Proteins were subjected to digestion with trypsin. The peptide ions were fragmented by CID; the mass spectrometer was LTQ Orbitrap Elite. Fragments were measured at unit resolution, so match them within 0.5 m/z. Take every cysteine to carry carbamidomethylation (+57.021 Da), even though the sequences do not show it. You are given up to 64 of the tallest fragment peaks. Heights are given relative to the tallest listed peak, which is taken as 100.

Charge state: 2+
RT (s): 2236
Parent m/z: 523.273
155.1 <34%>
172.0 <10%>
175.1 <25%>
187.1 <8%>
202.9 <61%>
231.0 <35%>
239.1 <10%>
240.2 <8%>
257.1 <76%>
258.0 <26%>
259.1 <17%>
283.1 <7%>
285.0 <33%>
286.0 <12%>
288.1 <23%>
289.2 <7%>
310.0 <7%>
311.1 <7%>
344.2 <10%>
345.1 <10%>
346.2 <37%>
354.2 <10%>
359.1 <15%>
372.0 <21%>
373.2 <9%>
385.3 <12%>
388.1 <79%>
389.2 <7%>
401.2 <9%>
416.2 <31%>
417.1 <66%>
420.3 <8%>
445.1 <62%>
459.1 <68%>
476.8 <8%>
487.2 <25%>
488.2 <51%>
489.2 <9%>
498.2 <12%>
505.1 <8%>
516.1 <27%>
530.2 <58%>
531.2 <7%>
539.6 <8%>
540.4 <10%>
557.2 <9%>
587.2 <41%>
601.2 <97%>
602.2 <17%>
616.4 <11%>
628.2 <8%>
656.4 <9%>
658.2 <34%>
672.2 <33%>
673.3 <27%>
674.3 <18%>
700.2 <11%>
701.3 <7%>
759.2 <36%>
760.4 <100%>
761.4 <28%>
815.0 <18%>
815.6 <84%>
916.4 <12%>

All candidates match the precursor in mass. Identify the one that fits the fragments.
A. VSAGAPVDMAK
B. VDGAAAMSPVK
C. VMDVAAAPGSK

Final answer: C, VMDVAAAPGSK.

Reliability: 0.99
Fragment matches:
ion	m/z
y4	388.1
y5	459.1
y6	530.2
y7	601.2
y8	700.2
b2	231.0
b4	445.1
b5	516.1
b6	587.2
b7	658.2
b5-H2O	498.2
a2	202.9
a4	417.1
y4 iso1	389.2
y6 iso1	531.2
y7 iso1	602.2